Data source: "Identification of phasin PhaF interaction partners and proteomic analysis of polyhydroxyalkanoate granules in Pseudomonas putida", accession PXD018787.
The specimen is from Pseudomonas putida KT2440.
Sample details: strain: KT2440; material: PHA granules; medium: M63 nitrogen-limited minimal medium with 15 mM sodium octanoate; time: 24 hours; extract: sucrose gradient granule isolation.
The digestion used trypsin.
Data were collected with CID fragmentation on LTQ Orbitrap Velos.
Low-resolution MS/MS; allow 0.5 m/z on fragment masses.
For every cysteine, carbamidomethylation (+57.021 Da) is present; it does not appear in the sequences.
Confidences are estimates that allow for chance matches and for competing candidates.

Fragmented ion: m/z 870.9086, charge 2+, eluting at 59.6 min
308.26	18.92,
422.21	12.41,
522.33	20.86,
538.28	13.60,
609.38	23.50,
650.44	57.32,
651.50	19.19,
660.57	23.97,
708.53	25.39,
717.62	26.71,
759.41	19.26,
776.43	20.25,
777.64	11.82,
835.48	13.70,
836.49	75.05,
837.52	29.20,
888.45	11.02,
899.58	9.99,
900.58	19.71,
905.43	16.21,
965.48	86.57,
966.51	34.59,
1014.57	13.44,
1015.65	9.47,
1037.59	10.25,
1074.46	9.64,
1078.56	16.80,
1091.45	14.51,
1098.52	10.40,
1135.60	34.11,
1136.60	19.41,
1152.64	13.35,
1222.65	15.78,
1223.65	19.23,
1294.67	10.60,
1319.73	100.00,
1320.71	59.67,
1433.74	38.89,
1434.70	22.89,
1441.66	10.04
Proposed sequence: FCNPSGLEWGAYLAR
Confidence: 0.99
Intensity explained: 81%; Bonds covered: 9 of 14; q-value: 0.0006; Protein's organism: Pseudomonas putida
Peak labels:
- b2, 308.26
- b3, 422.21
- y4, 522.33
- y6, 650.44
- y6 13C, 651.50
- y12^2, 660.57
- y13-H2O^2, 708.53
- y13^2, 717.62
- b7-NH3, 759.41
- b7, 776.43
- y7, 836.49
- y7 13C, 837.52
- b8-NH3, 888.45
- b8, 905.43
- y8, 965.48
- y8 13C, 966.51
- b9-NH3, 1074.46
- y9, 1078.56
- b9, 1091.45
- y10, 1135.60
- y10 13C, 1136.60
- y11, 1222.65
- y12, 1319.73
- y12 13C, 1320.71
- y13, 1433.74
- y13 13C, 1434.70